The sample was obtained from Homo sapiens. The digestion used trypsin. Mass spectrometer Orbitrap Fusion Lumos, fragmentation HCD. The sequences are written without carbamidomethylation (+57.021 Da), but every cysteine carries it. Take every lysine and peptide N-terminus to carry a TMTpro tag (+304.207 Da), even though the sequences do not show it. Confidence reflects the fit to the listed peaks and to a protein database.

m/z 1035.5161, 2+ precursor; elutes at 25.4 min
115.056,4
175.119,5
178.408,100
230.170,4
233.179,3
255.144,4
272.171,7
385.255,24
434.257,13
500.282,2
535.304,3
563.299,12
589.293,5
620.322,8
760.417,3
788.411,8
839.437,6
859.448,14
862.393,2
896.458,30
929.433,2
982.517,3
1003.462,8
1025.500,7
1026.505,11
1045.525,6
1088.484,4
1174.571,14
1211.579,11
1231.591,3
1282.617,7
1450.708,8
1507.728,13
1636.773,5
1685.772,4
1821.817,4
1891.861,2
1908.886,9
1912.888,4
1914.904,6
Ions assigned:
ion	m/z
y1	175.119
y2	272.171
y3	385.255
y4	500.282
y7	839.437
y8	896.458
y9	1025.500
y10	1211.579
y11	1282.617
y13	1450.708
y14	1507.728
y15	1636.773
b1	434.257
b2	563.299
b3	620.322
b5	788.411
b6	859.448
b7	1045.525
b8	1174.571
b9	1231.591
b13	1685.772
y2-NH3	255.144
a2	535.304
a5	760.417
precursor-H2O^2	1026.505
Candidates:
* EEGPAAWEGPNQDLPR (firm)
PTMs: only the fixed ones
Calculated mass: 2069.0139 Da
Precursor mass error: +1.8 ppm
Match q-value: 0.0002
Neutral mass: 2069.018 Da
Order not shown by the fragments: P4-A5, P10-Q12